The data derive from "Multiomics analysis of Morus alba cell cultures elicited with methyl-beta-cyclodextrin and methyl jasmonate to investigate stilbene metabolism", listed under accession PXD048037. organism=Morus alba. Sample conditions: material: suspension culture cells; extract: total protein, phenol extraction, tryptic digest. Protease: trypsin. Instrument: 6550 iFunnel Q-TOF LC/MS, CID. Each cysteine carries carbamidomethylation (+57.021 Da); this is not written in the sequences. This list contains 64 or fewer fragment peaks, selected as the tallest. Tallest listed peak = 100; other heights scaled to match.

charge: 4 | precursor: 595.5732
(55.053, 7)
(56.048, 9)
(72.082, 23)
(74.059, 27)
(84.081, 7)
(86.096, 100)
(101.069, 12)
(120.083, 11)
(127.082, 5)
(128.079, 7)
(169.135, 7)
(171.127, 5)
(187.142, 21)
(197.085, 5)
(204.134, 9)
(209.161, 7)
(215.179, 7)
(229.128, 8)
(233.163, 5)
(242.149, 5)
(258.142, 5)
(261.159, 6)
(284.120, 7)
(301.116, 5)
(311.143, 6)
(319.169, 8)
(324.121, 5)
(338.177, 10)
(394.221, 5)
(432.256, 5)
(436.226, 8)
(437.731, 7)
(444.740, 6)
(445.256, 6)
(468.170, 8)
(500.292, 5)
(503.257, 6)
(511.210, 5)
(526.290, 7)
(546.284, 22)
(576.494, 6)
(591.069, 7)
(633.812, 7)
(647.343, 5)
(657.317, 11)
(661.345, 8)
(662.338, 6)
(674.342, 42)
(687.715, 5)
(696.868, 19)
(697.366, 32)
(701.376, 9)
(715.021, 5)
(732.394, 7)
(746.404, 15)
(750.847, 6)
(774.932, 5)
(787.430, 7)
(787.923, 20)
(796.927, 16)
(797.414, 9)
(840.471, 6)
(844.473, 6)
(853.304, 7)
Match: KECVALLLEHGAAVTLQNLDGK
Conf.: almost certain, 99%
Formula: C103H175N29O33S
Precursor mass error: +0.4 ppm
Explained intensity: 61%
Cleavages seen: 11 of 21
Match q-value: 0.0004
Protein: Ankyrin repeat domain-containing protein 2 (L484_013768, W9QLS3)
Position in protein: 385-406
Precursor neutral mass: 2378.264 Da
Order not fixed by the main ion series: K1-E2, C3-L6, L7-A12, N18-L19
Identified fragments: 86.096: Imm-L/I; 674.342: y(6); 697.366: b(13)^2+ isotope; 74.059: y(1)^2+; 72.082: Imm-V; 546.284: y(5); 787.923: b(15)-18^2+; 696.868: b(13)^2+; 796.927: b(15)^2+; 746.404: b(14)^2+; 657.317: y(6)-17; 701.376: b(6); 797.414: b(7)-17; 204.134: y(2); 436.226: y(8)-17^2+; 661.345: b(12)^2+; 787.430: y(7); 591.069: precursor-18^4+; 84.081: Imm-K-17; 844.473: b(16)-18^2+; 444.740: y(8)^2+; 394.221: y(7)^2+; 242.149: internal-LQ; 258.142: b(2); 687.715: b(19)^3+